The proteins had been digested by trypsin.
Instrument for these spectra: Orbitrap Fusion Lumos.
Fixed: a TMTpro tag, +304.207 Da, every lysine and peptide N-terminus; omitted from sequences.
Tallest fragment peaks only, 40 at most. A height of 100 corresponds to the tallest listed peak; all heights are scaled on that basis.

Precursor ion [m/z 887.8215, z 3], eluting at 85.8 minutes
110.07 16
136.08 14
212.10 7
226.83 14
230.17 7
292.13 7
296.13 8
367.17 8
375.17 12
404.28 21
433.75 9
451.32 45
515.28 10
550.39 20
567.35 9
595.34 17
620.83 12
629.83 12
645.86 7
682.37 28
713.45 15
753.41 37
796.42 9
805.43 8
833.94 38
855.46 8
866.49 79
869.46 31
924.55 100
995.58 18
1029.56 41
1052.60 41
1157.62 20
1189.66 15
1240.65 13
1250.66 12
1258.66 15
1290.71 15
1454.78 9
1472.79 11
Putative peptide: VYDALYQTITHGAPNYVK - 99%
Mass error: -1.2 ppm; Explained intensity: 90%; Bonds covered: 16 of 17; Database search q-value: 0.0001; Measured neutral mass: 2660.443 Da; Stretches of unproven order: P14-N15
Marked peaks: 451.32 y1 | 550.39 y2 | 713.45 y3 | 924.55 y5 | 995.58 y6 | 1052.60 y7 | 1189.66 y8 | 595.34 y8++ | 1290.71 y9 | 645.86 y9++ | 404.28 b1 | 567.35 b2 | 682.37 b3 | 753.41 b4 | 866.49 b5 | 1029.56 b6 | 1157.62 b7 | 1258.66 b8 | 1472.79 b10 | 805.43 b11++ | 833.94 b12++ | 869.46 b13++ | 1240.65 b8-H2O | 1454.78 b10-H2O | 796.42 b11-H2O++ | 212.10 PN internal | 292.13 YQ internal | 296.13 THG internal | 367.17 THGA internal | 375.17 PNY internal | 110.07 immonium H | 136.08 immonium Y